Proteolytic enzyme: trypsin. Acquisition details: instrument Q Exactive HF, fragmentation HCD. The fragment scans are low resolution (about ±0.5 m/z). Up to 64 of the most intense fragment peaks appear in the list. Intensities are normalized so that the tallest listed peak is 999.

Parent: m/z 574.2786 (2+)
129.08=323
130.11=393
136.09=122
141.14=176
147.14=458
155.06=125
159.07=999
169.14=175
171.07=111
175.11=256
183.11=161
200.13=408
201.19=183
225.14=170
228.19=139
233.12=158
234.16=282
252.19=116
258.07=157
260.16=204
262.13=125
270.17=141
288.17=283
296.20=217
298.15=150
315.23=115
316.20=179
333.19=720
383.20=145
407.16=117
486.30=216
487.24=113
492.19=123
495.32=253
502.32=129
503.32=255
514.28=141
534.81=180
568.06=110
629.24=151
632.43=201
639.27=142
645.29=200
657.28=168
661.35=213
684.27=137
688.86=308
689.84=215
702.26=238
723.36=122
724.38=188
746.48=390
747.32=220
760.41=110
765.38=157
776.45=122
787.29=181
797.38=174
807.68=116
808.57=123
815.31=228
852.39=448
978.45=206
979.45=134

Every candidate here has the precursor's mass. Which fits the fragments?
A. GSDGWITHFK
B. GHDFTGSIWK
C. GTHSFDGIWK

Select C (GTHSFDGIWK). Matched b and y ions by option: 5 for A, 4 for B and 12 for C.

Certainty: 99%
Interpreted peaks: y(1) (147.14), y(2) (333.19), y(4) (503.32), y(6) (765.38), y(7) (852.39), y(8)²⁺ (495.32), b(3) (296.20), b(4) (383.20), b(6) (645.29), b(7) (702.26), b(8) (815.31), y(1)-H2O (129.08), y(1)-NH3 (130.11), y(2)-NH3 (316.20), b(2)-H2O (141.14), b(7)-H2O (684.27), b(8)-H2O (797.38), y(4)-NH3 or y(8)-H2O²⁺ (486.30)